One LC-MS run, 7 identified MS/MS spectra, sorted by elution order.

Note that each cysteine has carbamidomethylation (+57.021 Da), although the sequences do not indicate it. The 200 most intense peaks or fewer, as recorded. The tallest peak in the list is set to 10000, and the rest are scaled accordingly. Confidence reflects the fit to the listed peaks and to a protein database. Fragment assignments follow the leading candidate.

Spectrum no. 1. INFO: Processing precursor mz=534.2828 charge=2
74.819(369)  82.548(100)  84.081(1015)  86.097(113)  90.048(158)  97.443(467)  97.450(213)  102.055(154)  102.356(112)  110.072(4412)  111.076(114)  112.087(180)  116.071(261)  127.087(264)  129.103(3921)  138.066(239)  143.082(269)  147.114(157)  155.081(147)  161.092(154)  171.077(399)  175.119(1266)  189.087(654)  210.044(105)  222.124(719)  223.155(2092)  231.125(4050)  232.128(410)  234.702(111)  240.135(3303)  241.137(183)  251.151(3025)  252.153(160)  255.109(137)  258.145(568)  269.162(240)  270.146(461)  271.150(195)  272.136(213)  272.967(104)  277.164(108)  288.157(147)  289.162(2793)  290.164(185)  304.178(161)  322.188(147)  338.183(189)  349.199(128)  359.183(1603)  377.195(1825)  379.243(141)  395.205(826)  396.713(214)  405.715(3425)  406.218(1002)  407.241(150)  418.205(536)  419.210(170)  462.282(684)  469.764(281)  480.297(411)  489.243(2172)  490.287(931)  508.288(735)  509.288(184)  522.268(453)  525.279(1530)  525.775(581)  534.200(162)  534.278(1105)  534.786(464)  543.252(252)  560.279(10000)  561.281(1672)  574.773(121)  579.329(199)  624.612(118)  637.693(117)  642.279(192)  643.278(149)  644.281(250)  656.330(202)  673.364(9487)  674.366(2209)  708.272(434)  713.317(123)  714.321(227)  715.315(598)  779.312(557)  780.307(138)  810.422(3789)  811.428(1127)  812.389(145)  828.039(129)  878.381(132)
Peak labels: y1 +R 175.119; y2 +N 289.162; y3 +E 418.205; y4 +A 489.243; y5 +A 560.279; y6 +L 673.364; y7 +H 810.422; y7++ 405.715; y8++ +K 469.764; b2 +EK 258.145; b3 +H 395.205; b4 +L 508.288; b5 +A 579.329; y2-H2O 271.150; y2-NH3 272.136; y5-NH3 543.252; y7-H2O++ 396.713; b2-H2O 240.135; b3-H2O 377.195; a1 102.055; a4 480.297; parent-H2O++ 525.279; int(AA) 143.082; int(HL-CO) 223.155; int(HL) 251.151; int(HLA) 322.188; int(KHL) 379.243; imm K-NH3 84.081; imm L/I 86.097; imm H 110.072; imm R-NH3 112.087; imm H M+1 111.076; b2-H2O M+1 241.137; int(HL) M+1 252.153; y2 M+1 290.164; y7++ M+1 406.218; y3 M+1 419.210; b4 M+1 509.288; y5 M+1 561.281; y6 M+1 674.366; y7 M+1 811.428
Candidate peptides: {"EKHLAAENR": "99%"}
Mods: none
Cleavages seen: 8 of 8
Source protein: Myosin-9 (Myh9, Q8VDD5)
Measured neutral mass: 1066.551 Da

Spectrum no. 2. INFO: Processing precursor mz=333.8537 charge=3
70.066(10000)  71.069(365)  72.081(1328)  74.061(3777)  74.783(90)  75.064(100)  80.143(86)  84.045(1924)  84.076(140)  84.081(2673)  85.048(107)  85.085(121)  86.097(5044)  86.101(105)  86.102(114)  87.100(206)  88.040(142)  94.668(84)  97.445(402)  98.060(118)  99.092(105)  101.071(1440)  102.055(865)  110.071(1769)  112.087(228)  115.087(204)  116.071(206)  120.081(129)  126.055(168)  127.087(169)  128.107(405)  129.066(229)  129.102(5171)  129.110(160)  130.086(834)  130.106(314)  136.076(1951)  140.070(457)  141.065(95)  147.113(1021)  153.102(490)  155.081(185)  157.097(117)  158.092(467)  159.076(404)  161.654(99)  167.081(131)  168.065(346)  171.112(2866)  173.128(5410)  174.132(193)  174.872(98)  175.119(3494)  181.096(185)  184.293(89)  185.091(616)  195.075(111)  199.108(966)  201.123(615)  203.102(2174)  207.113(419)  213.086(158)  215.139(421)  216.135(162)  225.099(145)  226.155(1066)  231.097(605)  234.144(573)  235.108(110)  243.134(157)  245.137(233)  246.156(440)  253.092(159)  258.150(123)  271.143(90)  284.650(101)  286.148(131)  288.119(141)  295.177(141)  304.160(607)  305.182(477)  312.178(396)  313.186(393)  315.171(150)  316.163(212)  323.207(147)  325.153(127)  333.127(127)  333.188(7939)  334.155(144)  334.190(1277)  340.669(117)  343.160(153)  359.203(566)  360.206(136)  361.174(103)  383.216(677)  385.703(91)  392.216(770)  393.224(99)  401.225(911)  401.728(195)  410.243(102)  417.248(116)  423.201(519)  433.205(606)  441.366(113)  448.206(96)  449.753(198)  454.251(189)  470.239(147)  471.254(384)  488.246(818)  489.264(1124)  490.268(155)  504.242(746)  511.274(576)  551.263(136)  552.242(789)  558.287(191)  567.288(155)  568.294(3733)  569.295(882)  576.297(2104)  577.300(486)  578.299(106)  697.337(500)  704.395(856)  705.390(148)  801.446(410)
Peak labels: y1 +K 147.113; y1++ 74.061; y2 +S 234.144; y3 +A 305.182; y4 +S 392.216; y5 +P 489.264; y5++ 245.137; y6 +S 576.297; y7 +K 704.395; y8 +P 801.446; y8++ 401.225; y9++ +P 449.753; b2 +TP 199.108; y1-H2O 129.102; y1-NH3 130.086; y2-H2O 216.135; y5-H2O 471.254; y6-H2O 558.287; b2-H2O 181.096; a2 171.112; int(PKS-H2O) 295.177; int(PKS) 313.186; int(PPK) 323.207; int(SPSA) 343.160; int(PPKS) 410.243; imm P 70.066; imm K-NH3 84.081; imm P M+1 71.069; imm K-NH3 M+1 85.085; y1-H2O M+1 130.106; y8++ M+1 401.728; y5 M+1 490.268; y6 M+1 577.300; y6 M+2 578.299
Candidate peptides: {"TPPKSPSASK": "99%"}
Mods: none
Cleavages seen: 9 of 9
Source protein: Microtubule-associated protein tau (Mapt, P10637)
Measured neutral mass: 998.539 Da
Likely interfering peptide: TVTEGGAAHR [z=3] - y1 175.119; b2 201.123; y2 312.178; y3 383.216; y4 454.251; y5 511.274; y6 568.294; y7 697.337

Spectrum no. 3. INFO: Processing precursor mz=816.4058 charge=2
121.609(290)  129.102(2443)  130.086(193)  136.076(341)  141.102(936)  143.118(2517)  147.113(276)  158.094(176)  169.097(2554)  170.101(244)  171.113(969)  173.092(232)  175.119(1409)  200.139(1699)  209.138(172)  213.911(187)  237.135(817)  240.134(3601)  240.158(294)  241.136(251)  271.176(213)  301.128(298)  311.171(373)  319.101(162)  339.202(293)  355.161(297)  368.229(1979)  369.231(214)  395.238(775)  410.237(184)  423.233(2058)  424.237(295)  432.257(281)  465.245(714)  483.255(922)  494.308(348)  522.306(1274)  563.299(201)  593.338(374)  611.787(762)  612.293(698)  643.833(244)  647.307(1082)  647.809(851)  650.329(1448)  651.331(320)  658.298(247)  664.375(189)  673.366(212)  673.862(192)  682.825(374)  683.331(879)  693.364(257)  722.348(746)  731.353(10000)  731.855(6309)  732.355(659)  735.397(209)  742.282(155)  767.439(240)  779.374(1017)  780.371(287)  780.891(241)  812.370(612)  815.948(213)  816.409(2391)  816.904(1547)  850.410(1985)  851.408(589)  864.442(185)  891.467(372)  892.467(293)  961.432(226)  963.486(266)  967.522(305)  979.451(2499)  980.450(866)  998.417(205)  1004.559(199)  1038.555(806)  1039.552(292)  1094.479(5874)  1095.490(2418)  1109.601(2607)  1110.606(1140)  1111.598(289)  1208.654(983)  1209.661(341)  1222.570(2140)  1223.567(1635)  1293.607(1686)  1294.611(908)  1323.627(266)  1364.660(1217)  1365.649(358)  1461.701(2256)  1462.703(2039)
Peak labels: y1 +R 175.119; y4 +SGL 432.257; y5 +M 563.299; y6 +S 650.329; y7 +E 779.374; y8 +A 850.410; y9 +E 979.451; y10 +D 1094.479; y11 +K 1222.570; y11++ 611.787; y12 +A 1293.607; y12++ 647.307; y13 +A 1364.660; y13++ 682.825; y14 +P 1461.701; y14++ 731.353; y15++ +V 780.891; b2 +AV 171.113; b4 +PA 339.202; b5 +A 410.237; y1-NH3 158.094; y2-NH3 271.176; y9-H2O 961.432; y14-H2O++ 722.348; a2 143.118; parent++ 816.409; int(PA-CO) 141.102; int(PA) 169.097; int(AK) 200.139; int(PAA) 240.134; int(PAAK) 368.229; int(PAAKD) 483.255; int(PA) M+1 170.101; int(PAA) M+1 241.136; int(PAAK) M+1 369.231; y11++ M+1 612.293; y12++ M+1 647.809; y6 M+1 651.331; y14++ M+1 731.855; y14++ M+2 732.355; y7 M+1 780.371; parent++ M+1 816.904; y8 M+1 851.408; y9 M+1 980.450; y10 M+1 1095.490; y11 M+1 1223.567; y12 M+1 1294.611; y14 M+1 1462.703
Candidate peptides: {"AVPAAKDEAESMSGLR": "99%"}
Mods: none
Cleavages seen: 13 of 15
Source protein: Myosin phosphatase Rho-interacting protein (Mprip, Q5SWZ5)
Measured neutral mass: 1630.797 Da

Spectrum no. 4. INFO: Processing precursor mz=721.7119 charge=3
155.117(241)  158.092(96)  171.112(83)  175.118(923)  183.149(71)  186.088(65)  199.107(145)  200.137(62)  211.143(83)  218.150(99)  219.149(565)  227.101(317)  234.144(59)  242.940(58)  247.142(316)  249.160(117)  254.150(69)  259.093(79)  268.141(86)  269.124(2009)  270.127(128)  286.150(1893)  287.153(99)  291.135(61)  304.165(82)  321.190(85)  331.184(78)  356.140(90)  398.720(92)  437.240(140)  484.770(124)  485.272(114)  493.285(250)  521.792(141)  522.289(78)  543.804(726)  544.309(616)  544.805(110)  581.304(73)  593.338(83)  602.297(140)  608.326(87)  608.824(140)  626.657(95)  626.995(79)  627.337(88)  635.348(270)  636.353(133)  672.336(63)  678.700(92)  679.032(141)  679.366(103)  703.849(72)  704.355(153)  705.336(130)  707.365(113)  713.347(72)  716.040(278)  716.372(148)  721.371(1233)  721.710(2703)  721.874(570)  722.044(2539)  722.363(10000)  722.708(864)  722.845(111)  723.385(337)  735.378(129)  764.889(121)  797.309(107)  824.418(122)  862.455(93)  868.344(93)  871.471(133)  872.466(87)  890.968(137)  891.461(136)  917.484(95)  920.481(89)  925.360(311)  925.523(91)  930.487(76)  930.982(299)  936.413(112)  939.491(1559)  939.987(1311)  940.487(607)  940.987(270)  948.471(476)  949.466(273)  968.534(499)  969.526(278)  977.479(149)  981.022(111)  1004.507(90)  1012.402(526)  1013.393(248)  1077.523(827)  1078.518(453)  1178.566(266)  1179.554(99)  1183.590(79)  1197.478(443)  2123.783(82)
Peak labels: y1 +R 175.118; y5 635.348; y8++ +PPR 493.285; y9++ +T 543.804; y10++ +E 608.326; y15++ 890.968; y16++ +P 939.491; y16+++ 626.657; y17+++ +R 678.700; b2 +ER 286.150; b5 +PPI 593.338; b8 +EPE 948.471; b9 +E 1077.523; b10 +T 1178.566; b13++ +PPR 764.889; y1-NH3 158.092; y7-NH3 871.471; y8-NH3 968.534; y8-NH3++ 484.770; y16-H2O++ 930.487; y16-NH3++ 930.982; b2-H2O 268.141; b2-NH3 269.124; a8 920.481; parent-NH3+++ 716.040; parent+++ 721.710; int(TP-CO) 171.112; int(PI-CO) 183.149; int(TP) 199.107; int(PI) 211.143; int(EP) 227.101; int(EE) 259.093; int(PPIE) 437.240; b2-NH3 M+1 270.127; b2 M+1 287.153; y8-NH3++ M+1 485.272; y9++ M+1 544.309; y16+++ M+1 626.995; y5 M+1 636.353; y17+++ M+1 679.032; y17+++ M+2 679.366; parent-NH3+++ M+1 716.372; parent+++ M+1 722.044; y15++ M+1 891.461; y16++ M+1 939.987; y16++ M+2 940.487; y16++ M+3 940.987; b9 M+1 1078.518
Candidate peptides: {"ERPPIEPEETPPRPSLYR": "90%"}
Mods: none
Cleavages seen: 9 of 17
Source protein: Acylglycerol kinase, mitochondrial (Agk, Q9ESW4)
Measured neutral mass: 2162.114 Da

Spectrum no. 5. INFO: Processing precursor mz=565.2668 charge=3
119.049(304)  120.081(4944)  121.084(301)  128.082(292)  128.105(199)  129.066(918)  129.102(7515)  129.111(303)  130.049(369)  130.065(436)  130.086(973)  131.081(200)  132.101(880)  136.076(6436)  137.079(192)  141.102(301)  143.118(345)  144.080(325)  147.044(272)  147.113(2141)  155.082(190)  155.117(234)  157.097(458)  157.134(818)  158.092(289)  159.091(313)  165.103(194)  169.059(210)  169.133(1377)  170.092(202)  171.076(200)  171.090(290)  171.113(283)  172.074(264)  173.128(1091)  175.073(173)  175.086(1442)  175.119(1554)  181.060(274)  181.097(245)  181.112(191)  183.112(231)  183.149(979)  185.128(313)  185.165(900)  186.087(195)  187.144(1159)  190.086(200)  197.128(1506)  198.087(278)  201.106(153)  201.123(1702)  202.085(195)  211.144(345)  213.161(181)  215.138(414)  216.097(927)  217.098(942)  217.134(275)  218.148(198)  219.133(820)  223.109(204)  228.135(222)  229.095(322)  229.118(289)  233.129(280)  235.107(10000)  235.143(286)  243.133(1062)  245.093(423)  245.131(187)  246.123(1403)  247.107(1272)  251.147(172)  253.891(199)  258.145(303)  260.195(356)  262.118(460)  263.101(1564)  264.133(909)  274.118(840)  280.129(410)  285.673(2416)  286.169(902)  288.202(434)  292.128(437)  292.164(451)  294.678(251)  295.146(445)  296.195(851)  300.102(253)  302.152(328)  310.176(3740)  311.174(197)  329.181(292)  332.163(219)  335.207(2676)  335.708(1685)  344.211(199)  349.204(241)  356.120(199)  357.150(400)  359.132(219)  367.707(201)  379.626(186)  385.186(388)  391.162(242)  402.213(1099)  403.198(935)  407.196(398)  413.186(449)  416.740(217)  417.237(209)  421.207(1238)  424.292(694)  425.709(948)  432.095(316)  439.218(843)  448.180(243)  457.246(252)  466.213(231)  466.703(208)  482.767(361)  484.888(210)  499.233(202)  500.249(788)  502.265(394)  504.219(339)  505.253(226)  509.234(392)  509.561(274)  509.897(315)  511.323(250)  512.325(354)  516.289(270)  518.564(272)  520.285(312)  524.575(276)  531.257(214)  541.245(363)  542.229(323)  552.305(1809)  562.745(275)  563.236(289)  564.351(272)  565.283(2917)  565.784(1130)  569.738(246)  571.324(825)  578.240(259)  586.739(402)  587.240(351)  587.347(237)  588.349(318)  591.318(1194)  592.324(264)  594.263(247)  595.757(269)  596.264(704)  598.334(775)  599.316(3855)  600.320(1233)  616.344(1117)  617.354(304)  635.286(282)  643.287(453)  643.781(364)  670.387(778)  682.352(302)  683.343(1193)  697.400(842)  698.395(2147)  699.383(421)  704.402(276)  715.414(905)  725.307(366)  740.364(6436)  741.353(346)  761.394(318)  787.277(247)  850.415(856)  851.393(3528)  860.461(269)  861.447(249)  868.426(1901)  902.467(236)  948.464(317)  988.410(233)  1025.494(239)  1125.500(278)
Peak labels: y1 +K 147.113; y3 +ME 407.196; y4 +L 520.285; y5 +A 591.318; y6 +L 704.402; y8 +DE 948.464; b2 +NN 229.095; b3 +Q 357.150; b4 +F 504.219; y1-H2O 129.102; y1-NH3 130.086; y2-H2O 258.145; y4-H2O 502.265; imm F 120.081; imm F M+1 121.084; y5 M+1 592.324
Candidate peptides: {"NNQFNQDELALMEK": "90%"}
Mods: none
Cleavages seen: 9 of 13
Source protein: Tumor necrosis factor alpha-induced protein 8 (Tnfaip8, Q921Z5)
Measured neutral mass: 1692.779 Da
Likely interfering peptide: DFQGMLEYK [z=2] - b2 263.101; y2 310.176; b3 391.162; y3 439.218; b4 448.180; y4 552.305; y5 683.343; y6 740.364; y7 868.426

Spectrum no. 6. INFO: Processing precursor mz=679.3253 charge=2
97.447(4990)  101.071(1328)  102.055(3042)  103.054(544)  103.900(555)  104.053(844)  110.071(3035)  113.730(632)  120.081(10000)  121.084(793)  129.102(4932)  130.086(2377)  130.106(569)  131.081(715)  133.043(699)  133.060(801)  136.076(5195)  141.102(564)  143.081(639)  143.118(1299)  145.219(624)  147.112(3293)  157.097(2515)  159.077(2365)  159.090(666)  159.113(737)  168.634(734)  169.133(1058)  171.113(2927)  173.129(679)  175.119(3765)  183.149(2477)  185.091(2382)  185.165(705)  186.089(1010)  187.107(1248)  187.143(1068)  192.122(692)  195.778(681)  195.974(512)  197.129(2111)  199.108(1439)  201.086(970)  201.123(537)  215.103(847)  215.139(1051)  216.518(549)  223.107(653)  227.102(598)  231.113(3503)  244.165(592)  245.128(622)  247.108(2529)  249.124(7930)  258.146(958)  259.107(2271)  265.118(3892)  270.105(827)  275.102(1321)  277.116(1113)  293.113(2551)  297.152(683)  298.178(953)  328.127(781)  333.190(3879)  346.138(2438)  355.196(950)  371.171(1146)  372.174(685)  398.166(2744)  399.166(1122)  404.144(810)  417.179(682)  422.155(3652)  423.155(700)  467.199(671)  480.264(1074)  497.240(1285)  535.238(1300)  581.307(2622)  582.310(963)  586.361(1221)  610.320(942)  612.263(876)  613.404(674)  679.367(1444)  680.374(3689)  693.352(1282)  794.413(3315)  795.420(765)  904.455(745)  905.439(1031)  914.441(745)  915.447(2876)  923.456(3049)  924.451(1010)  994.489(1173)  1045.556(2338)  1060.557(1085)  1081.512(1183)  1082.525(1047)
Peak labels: y1 +K 147.112; y2 +W 333.190; y3 +F 480.264; y4 +T 581.307; y6 +NV 794.413; y7 +E 923.456; y8 +A 994.489; y9 +S 1081.512; b2 +EF 277.116; y1-H2O 129.102; y1-NH3 130.086; y7-H2O 905.439; b2-H2O 259.107; b3-H2O 346.138; b4-H2O 417.179; a1 102.055; a2 249.124; imm F 120.081; imm W 159.090; imm F M+1 121.084; y1-H2O M+1 130.106; y4 M+1 582.310; y6 M+1 795.420; y9 M+1 1082.525
Candidate peptides: {"EFSAENVTFWK": "99%"}
Mods: none
Cleavages seen: 8 of 10
Source protein: Regulator of G-protein signaling 14 (Rgs14, P97492)
Measured neutral mass: 1356.636 Da

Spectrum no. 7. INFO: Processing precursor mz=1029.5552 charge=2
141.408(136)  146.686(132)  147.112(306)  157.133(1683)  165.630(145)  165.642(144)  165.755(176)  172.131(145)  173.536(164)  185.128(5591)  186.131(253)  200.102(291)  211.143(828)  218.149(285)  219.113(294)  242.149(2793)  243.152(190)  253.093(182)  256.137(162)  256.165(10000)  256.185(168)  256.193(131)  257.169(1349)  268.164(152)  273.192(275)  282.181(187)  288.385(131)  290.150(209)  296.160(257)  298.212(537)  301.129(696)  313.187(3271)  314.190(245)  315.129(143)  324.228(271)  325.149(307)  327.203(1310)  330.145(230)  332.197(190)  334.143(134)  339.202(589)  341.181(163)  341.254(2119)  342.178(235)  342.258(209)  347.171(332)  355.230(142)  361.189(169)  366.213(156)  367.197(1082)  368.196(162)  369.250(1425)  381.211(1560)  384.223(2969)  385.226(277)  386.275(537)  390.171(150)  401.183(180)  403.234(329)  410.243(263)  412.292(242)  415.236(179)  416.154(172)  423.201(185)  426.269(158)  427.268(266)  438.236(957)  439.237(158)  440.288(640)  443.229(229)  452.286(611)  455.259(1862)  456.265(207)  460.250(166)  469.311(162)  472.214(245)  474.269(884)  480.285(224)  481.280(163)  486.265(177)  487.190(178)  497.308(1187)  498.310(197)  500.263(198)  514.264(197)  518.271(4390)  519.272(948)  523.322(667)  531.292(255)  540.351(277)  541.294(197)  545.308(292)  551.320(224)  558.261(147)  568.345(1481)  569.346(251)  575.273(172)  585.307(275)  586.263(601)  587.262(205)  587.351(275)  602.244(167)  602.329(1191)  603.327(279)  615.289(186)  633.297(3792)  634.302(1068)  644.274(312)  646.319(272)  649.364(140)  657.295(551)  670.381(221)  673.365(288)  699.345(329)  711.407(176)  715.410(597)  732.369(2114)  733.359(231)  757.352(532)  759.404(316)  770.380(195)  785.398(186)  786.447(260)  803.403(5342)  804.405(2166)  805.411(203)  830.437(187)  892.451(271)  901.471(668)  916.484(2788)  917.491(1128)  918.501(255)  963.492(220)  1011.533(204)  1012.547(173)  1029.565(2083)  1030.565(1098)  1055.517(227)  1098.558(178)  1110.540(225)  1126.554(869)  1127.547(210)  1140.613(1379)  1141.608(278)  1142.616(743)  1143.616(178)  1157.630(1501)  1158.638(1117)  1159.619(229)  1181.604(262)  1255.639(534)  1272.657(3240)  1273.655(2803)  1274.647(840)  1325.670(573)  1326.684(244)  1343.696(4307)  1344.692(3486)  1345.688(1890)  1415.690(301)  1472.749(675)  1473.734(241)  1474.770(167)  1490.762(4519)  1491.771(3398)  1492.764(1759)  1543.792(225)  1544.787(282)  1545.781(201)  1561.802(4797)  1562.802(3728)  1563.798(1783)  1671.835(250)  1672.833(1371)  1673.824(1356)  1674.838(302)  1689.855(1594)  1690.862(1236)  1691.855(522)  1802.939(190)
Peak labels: y1 +K 147.112; y2 +A 218.149; y3 +Y 381.211; y4 +H 518.271; y5 +D 633.297; y6 +V 732.369; y7 +A 803.403; y8 +I 916.484; y10 +QL 1157.630; y11 +D 1272.657; y12 +A 1343.696; y13 +F 1490.762; y14 +A 1561.802; y15 +Q 1689.855; y16 +L 1802.939; b2 +IA 185.128; b3 +A 256.165; b4 +L 369.250; b5 +Q 497.308; b6 +A 568.345; b7 +F 715.410; b8 +A 786.447; b9 +D 901.471; b11 +QL 1142.616; y4-H2O 500.263; y5-H2O 615.289; y7-H2O 785.398; y10-NH3 1140.613; y11-NH3 1255.639; y12-H2O 1325.670; y13-H2O 1472.749; y13-NH3 1473.734; y14-H2O 1543.792; y14-NH3 1544.787; y15-H2O 1671.835; y15-NH3 1672.833; b5-NH3 480.285; b6-NH3 551.320; b10-H2O 1011.533; b16-H2O++ 830.437; a2 157.133; a4 341.254; a5 469.311; a6 540.351; int(QA) 200.102; int(AF) 219.113; int(LQ) 242.149; int(DH) 253.093; int(AFA) 290.150; int(LIA) 298.212; int(HY) 301.129; int(ALQ) 313.187; int(ADQ) 315.129; int(QAF) 347.171; int(QLI) 355.230; int(AALQ) 384.223; int(DHY) 416.154; int(AVDH) 423.201; int(QLIA) 426.269; int(DHYA) 487.190; b2 M+1 186.131; int(LQ) M+1 243.152; b3 M+1 257.169; int(ALQ) M+1 314.190; a4 M+1 342.258; int(AALQ) M+1 385.226; b5 M+1 498.310; y4 M+1 519.272; b6 M+1 569.346; y5 M+1 634.302; y7 M+1 804.405; y7 M+2 805.411; y8 M+1 917.491; y8 M+2 918.501; y10-NH3 M+1 1141.608; b11 M+1 1143.616; y10 M+1 1158.638; y11 M+1 1273.655; y12-H2O M+1 1326.684; y12 M+1 1344.692; y12 M+2 1345.688; y13 M+1 1491.771; y13 M+2 1492.764; y14-NH3 M+1 1545.781; y14 M+1 1562.802; y14 M+2 1563.798; y15-NH3 M+1 1673.824; y15-NH3 M+2 1674.838; y15 M+1 1690.862; y15 M+2 1691.855
Candidate peptides: {"IAALQAFADQLIAVDHYAK": "99%"}
Mods: none
Cleavages seen: 16 of 18
Source protein: Spectrin alpha chain, non-erythrocytic 1 (Sptan1, P16546)
Measured neutral mass: 2057.096 Da

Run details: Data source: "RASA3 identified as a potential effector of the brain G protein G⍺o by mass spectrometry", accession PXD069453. Sample: Mus musculus. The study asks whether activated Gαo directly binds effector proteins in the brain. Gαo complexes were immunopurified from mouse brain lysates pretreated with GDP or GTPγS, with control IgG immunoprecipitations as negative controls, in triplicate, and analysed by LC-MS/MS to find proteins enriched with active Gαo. The sample: material: whole brain lysate immunoprecipitate; treatment: anti-Gαo IP, GTPγS; dose: 100 µM nucleotide; extract: gel plug in-gel tryptic digest. Protease: trypsin. Fragmentation was carried out by HCD, with Q Exactive Plus as the instrument.